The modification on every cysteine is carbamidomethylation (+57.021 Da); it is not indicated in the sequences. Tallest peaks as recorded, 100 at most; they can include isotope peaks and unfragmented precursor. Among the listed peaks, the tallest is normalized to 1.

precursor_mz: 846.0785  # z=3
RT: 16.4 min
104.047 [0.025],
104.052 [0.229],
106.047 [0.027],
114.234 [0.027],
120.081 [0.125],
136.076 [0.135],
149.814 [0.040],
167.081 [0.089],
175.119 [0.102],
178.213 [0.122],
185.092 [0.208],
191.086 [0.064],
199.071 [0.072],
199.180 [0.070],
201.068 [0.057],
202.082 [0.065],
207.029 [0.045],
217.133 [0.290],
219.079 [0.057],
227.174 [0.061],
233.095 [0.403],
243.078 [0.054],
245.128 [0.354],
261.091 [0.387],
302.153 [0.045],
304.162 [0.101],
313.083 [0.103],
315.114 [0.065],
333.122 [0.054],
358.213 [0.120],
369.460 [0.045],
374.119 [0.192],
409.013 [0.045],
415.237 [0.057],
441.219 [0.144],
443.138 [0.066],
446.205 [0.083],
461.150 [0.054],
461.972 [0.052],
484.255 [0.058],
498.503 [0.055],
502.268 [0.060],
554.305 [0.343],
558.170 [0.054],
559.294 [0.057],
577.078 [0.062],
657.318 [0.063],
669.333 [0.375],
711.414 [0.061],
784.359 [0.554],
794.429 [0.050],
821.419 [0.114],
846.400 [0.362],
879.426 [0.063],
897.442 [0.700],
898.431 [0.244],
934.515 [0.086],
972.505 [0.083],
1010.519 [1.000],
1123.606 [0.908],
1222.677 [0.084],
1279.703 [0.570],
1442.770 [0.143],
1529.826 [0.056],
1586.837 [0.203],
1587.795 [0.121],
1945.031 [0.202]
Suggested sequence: EMMSNPFLGSYGVIILDDIHER [99%]
Modified residues: none
Calculated monoisotopic mass: 2535.2138 Da
Explained intensity: 76%
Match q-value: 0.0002
Ion assignments: [(104.052, "immonium M"), (120.081, "immonium F"), (136.076, "immonium Y"), (175.119, "y1"), (191.086, "int MS-CO"), (199.180, "int II-CO"), (201.068, "int MS-H2O"), (202.082, "int SN"), (217.133, "int PF-CO"), (219.079, "int MS"), (227.174, "int II"), (233.095, "a2"), (243.078, "b2-H2O"), (245.128, "int PF"), (261.091, "b2"), (304.162, "y2"), (315.114, "int MSN-H2O"), (333.122, "int MSN"), (358.213, "int PFL"), (374.119, "b3-H2O"), (415.237, "int PFLG"), (441.219, "y3"), (446.205, "int SNPF"), (461.150, "b4-H2O"), (502.268, "int PFLGS"), (554.305, "y4"), (669.333, "y5"), (784.359, "y6"), (879.426, "y7-H2O"), (897.442, "y7"), (972.505, "y17++"), (1010.519, "y8"), (1123.606, "y9"), (1222.677, "y10"), (1279.703, "y11"), (1442.770, "y12"), (1586.837, "y14")]

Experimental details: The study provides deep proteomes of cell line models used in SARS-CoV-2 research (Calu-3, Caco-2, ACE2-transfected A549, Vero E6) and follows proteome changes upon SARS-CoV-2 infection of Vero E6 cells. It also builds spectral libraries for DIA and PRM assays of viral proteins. The sample: material: cells. The digest was prepared with trypsin. The instrument was Orbitrap Fusion Lumos.